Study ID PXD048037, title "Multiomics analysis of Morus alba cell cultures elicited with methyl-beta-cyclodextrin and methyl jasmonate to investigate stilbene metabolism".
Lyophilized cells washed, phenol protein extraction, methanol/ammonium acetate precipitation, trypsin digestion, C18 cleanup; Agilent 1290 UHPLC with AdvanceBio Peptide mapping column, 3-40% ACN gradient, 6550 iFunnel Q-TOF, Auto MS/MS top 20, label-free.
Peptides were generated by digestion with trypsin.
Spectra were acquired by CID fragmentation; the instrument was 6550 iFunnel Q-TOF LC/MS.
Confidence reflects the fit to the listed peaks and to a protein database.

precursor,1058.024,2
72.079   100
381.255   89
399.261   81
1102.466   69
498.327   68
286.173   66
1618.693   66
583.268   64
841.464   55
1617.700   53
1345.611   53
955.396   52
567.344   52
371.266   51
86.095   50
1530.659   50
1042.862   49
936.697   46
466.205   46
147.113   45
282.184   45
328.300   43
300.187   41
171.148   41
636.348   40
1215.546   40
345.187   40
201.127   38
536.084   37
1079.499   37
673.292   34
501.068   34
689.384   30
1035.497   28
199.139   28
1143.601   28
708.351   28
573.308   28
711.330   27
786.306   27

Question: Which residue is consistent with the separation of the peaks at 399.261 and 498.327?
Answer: The gap equals 99.066 and corresponds to valine (V), which has a residue mass of 99.068.

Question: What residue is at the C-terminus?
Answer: K (lysine).

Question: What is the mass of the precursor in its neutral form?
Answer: The expression (m/z − 1.00728) × 2 evaluates to 2114.033 Da.

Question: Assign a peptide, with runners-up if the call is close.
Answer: VVSLVSWELFDEQSDAYK, very high

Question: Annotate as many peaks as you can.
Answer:
| m/z | ion |
|---|---|
| 147.113 | y1 |
| 583.268 | y5 |
| 711.330 | y6 |
| 955.396 | y8 |
| 1102.466 | y9 |
| 1215.546 | y10 |
| 1530.659 | y12 |
| 1617.700 | y13 |
| 286.173 | b3 |
| 399.261 | b4 |
| 498.327 | b5 |
| 381.255 | b4-H2O |
| 567.344 | b6-H2O |
| 171.148 | a2 |
| 371.266 | a4 |
| 72.079 | immonium V |
| 86.095 | immonium L/I |
| 1618.693 | y13 isotope |

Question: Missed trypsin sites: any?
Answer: No missed sites.

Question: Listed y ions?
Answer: y1, y5, y6, y8, y9, y10, y12 and y13.

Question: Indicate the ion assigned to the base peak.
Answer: m/z 72.079 is immonium V: the immonium ion of valine.

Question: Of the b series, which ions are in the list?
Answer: b3, b4 and b5.